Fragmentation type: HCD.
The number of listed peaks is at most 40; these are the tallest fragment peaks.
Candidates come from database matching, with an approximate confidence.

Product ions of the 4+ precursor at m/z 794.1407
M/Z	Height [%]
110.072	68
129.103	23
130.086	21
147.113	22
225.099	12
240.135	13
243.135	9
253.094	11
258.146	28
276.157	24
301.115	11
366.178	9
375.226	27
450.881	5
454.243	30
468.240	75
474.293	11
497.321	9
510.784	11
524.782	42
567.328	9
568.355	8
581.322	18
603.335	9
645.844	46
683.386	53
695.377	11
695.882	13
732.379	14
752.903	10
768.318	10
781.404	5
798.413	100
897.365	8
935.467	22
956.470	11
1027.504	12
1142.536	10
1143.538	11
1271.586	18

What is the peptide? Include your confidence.
RAGVLADDHLIEVNGENVEDASHEEVVEK (confident)

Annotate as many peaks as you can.
H immonium at 110.072, y1-H2O+ at 129.103, y1-NH3+ at 130.086, y1+ at 147.113, internal SH at 225.099, internal IE at 243.135, internal DH at 253.094, y2-H2O+ at 258.146, y2+ at 276.157, internal NGE at 301.115, internal DHL at 366.178, y3+ at 375.226, b9++ at 468.240, y4+ at 474.293, b5+ at 497.321, b10++ at 524.782, b6+ at 568.355, b11++ at 581.322, y5+ at 603.335, b12++ at 645.844, b7+ at 683.386, b13++ at 695.377, b13++ iso1 at 695.882, y6+ at 732.379, b8+ at 798.413, b9+ at 935.467, y8+ at 956.470, y9+ at 1027.504, y10+ at 1142.536, y10+ iso1 at 1143.538, y11+ at 1271.586

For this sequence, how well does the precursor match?
Theoretical m/z 794.1391; mass error +2.0 ppm.